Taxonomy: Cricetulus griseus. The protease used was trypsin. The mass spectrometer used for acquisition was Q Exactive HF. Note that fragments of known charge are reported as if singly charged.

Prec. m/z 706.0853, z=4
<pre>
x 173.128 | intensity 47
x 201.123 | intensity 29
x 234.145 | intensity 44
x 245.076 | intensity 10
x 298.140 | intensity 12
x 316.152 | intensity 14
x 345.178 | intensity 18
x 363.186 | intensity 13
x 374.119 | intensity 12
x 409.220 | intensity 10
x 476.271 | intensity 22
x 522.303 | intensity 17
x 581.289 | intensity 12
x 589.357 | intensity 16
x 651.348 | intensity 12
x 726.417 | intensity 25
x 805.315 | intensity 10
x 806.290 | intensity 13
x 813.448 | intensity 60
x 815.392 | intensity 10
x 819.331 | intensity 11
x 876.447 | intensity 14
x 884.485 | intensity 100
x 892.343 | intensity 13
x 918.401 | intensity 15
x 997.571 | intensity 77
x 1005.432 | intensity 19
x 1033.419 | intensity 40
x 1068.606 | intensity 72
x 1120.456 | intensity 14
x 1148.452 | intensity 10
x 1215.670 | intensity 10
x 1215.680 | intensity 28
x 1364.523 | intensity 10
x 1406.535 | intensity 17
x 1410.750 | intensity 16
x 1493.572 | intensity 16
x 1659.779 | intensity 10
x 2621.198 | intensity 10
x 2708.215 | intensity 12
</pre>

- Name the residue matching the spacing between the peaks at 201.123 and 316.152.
  That is a gap of 115.029, so it matches aspartate (D) (residue mass 115.027).

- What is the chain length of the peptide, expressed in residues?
  25 residues.

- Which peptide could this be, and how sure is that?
  1) LSDVDRDGM(ox)LDDEEFALASHLIESK (confident, 99%)

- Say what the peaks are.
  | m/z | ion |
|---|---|
| 173.128 | a_2 |
| 201.123 | b_2 |
| 234.145 | y_2 |
| 245.076 | int(DE) |
| 298.140 | b_3-H2O |
| 316.152 | b_3 |
| 345.178 | y_3-H2O |
| 363.186 | y_3 |
| 374.119 | int(DEE) |
| 409.220 | int(LASH) |
| 476.271 | y_4 |
| 589.357 | y_5 |
| 726.417 | y_6 |
| 813.448 | y_7 |
| 884.485 | y_8 |
| 997.571 | y_9 |
| 1005.432 | b_9 |
| 1068.606 | y_10 |
| 1215.670 | y_11 |
| 2621.198 | y_23 |
| 2708.215 | y_24 |

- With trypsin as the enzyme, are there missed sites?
  Number missed: 1, directly after R6.